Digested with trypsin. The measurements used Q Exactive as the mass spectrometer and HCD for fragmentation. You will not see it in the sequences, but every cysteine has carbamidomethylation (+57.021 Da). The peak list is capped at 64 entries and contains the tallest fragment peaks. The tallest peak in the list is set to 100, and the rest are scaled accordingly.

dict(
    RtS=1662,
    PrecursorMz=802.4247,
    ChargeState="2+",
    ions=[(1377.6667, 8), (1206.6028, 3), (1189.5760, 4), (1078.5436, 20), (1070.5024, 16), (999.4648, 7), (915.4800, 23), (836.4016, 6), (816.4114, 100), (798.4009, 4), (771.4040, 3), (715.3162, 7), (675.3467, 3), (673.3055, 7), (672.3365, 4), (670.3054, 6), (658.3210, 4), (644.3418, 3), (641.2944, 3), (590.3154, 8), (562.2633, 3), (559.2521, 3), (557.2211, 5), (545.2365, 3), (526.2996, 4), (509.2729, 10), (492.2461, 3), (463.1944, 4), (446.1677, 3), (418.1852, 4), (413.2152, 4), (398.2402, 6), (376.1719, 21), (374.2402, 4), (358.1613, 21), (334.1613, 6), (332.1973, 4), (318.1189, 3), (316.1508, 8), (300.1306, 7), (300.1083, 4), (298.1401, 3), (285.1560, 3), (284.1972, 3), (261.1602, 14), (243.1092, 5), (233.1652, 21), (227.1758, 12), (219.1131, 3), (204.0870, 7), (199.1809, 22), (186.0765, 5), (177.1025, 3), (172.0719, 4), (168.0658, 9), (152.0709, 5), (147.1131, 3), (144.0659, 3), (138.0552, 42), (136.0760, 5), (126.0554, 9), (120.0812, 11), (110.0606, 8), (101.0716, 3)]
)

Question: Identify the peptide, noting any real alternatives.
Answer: LLGNQYVPQ(+0.98)SENLK (98%)

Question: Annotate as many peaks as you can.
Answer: 101.0716 [imm. Q], 136.0760 [imm. Y], 147.1131 [y1], 172.0719 [int GN], 199.1809 [a2], 227.1758 [b2], 243.1092 [int NQ], 284.1972 [b3], 285.1560 [int LGN], 300.1306 [int GNQ], 374.2402 [y3], 398.2402 [b4], 413.2152 [int LGNQ], 463.1944 [int GNQY], 509.2729 [b5-17], 526.2996 [b5], 557.2211 [int PQ(+0.98)SEN], 590.3154 [y5], 670.3054 [int PQ(+0.98)SENL], 672.3365 [b6-17], 771.4040 [b7-17], 798.4009 [y7-18], 816.4114 [y7], 915.4800 [y8], 1078.5436 [y9], 1189.5760 [y10-17], 1206.6028 [y10], 1377.6667 [y12]